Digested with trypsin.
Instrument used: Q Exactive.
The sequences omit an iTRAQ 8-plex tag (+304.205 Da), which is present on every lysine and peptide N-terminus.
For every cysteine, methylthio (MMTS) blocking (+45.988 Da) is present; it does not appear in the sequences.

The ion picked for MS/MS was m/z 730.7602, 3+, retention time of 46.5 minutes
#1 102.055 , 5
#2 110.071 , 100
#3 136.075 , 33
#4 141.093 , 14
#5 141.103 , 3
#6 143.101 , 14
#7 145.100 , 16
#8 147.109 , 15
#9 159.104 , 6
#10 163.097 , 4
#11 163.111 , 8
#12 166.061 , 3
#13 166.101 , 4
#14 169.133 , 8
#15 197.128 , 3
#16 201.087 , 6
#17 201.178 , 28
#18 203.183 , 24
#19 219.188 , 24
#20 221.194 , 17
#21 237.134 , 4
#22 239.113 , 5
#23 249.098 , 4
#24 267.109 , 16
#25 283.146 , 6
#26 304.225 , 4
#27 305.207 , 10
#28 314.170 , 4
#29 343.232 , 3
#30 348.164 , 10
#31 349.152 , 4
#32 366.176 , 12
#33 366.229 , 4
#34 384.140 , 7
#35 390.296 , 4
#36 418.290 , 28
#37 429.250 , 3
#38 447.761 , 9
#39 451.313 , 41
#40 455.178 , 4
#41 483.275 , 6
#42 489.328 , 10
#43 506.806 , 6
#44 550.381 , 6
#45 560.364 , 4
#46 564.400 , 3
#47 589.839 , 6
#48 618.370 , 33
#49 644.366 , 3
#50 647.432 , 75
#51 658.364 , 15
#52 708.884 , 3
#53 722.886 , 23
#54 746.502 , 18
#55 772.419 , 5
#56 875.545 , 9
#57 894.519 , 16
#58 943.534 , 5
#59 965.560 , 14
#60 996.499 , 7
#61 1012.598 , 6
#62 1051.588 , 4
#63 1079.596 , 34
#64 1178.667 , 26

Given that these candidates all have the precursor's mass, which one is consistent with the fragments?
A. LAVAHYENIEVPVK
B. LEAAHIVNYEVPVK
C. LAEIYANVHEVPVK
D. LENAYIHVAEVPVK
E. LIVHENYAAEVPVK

Select C (LAEIYANVHEVPVK). b and y ions with a match: 10 for A, 10 for B, 17 for C, 9 for D and 9 for E.

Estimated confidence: secure
Identified fragments:
m/z 102.055: immonium E
m/z 110.071: immonium H
m/z 136.075: immonium Y
m/z 169.133: int. VP-28
m/z 197.128: int. VP
m/z 201.087: int. AE
m/z 237.134: int. VH
m/z 239.113: int. HE-28
m/z 249.098: int. HE-18
m/z 267.109: int. HE
m/z 314.170: int. AEI
m/z 348.164: int. VHE-18
m/z 366.176: int. VHE
m/z 390.296: a1
m/z 418.290: b1
m/z 451.313: y1
m/z 489.328: b2
m/z 506.806: y6^2+
m/z 550.381: y2
m/z 618.370: b3
m/z 647.432: y3
m/z 658.364: b9^2+
m/z 722.886: b10^2+
m/z 746.502: y4
m/z 772.419: b11^2+
m/z 875.545: y5
m/z 894.519: b5
m/z 965.560: b6
m/z 1012.598: y6
m/z 1079.596: b7
m/z 1178.667: b8